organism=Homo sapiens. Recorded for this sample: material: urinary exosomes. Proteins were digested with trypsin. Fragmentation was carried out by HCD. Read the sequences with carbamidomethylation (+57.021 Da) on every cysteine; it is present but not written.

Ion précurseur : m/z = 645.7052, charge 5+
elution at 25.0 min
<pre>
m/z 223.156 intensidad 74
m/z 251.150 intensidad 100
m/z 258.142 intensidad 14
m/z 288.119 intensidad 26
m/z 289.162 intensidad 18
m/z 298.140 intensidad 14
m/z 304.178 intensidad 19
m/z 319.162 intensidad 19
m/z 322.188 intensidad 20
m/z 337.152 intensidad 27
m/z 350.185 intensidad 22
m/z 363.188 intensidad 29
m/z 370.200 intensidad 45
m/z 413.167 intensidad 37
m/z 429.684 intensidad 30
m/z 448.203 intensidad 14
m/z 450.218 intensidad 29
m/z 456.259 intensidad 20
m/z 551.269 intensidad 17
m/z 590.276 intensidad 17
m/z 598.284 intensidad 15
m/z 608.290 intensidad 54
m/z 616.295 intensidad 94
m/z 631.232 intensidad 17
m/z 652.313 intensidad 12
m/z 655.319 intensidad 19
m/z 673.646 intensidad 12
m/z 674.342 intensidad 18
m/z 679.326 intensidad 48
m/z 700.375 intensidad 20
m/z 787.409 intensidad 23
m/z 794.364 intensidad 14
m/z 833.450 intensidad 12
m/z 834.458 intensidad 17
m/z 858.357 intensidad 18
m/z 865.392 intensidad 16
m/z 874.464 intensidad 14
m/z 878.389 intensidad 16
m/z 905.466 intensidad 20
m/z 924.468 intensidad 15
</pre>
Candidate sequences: {"HLHALAFDSRPSHEM[Oxidation]TDGLVEGEAGTSSEK": "90%"}
Mods: oxidation on M15
Formula: C135H210N40O50S
Matched intensity: 57%
Cleavages seen: 12 of 29
Protein match: Solute carrier family 12 member 3 (SLC12A3, P55017)
Organism: Homo sapiens
Measured neutral mass: 3223.490 Da
Stretches of unproven order: H1-L2, H3-A6, F7-D8, S9-H13, E14-T16, D17-G18, L19-E21, G22-E23, S28-K30
Ions assigned: {"b2": 251.150, "b16+++": 616.295, "a2": 223.156, "y6": 608.290, "y7": 679.326, "b3-H2O": 370.200, "y3": 363.188, "y4": 450.218, "b8": 905.466, "b6++": 322.188, "y5": 551.269, "y6-H2O": 590.276, "y9": 865.392, "y17++": 878.389, "y2-H2O": 258.142, "b18+++": 673.646}